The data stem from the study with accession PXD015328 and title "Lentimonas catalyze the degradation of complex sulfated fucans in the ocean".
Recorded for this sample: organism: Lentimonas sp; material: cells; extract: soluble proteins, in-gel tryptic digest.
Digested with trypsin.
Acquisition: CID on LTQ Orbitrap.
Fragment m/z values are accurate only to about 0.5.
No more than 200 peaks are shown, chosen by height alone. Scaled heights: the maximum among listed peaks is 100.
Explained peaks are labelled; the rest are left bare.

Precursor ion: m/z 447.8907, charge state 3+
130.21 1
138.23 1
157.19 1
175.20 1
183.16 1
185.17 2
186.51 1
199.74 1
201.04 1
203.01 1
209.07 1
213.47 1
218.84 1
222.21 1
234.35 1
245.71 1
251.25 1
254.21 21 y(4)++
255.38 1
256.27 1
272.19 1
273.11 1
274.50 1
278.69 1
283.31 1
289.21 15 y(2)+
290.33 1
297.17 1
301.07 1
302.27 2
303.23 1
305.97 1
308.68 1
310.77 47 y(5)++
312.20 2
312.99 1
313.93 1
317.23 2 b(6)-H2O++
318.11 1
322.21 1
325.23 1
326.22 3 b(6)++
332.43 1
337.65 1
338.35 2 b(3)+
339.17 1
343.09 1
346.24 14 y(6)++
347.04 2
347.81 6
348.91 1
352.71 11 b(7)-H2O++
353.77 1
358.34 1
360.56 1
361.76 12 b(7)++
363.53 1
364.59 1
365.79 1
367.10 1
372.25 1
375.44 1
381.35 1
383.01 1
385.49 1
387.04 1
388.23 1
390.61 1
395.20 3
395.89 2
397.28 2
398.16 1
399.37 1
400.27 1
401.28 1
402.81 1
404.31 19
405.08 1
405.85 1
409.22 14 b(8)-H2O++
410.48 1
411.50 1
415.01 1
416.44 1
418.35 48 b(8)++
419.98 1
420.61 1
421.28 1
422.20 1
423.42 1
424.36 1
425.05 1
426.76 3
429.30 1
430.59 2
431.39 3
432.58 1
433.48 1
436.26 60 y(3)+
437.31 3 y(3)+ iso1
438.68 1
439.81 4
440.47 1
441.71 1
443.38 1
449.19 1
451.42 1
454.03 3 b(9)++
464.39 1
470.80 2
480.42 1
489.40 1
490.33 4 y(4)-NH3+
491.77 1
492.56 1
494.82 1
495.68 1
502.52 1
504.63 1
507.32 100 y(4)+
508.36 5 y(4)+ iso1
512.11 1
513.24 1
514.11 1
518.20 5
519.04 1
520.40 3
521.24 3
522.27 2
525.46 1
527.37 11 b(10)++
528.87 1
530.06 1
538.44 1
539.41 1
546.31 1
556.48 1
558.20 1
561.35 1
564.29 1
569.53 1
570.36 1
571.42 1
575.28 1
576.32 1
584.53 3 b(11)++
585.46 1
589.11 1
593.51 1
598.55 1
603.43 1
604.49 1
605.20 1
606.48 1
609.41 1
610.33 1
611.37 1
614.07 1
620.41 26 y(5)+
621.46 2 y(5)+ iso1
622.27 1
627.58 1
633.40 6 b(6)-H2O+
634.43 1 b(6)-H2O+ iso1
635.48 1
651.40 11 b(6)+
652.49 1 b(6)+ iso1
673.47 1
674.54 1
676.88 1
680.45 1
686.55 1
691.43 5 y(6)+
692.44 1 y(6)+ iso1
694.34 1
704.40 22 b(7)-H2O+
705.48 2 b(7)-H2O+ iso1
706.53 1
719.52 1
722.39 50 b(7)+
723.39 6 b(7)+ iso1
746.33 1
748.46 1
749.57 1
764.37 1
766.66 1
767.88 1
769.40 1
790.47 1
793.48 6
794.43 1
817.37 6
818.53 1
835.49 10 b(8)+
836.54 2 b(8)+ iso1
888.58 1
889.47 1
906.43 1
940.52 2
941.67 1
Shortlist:
#1 EAHEAIAIAM(+15.99)NR (prob. 99%)
PTMs: oxidation on M10
Neutral mass: 1340.650 Da
Residues whose order the peaks leave open: E1-H3, E4-I6